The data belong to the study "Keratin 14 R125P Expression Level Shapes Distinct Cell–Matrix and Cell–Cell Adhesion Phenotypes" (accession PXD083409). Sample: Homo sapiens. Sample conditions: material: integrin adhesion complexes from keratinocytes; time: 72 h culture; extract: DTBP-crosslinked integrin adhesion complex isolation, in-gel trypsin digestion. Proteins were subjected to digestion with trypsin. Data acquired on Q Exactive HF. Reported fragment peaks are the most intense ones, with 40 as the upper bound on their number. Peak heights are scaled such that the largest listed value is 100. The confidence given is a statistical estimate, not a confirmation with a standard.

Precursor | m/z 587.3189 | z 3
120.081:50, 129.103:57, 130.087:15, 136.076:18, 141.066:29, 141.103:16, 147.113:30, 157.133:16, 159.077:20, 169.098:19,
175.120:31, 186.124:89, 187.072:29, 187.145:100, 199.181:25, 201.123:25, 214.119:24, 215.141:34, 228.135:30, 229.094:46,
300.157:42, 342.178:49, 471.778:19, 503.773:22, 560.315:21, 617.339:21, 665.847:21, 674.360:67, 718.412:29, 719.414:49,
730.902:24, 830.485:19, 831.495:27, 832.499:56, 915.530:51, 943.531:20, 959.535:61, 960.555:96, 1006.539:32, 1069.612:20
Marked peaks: no ion series assigned
What it could be: unknown
Precursor neutral mass: 1758.935 Da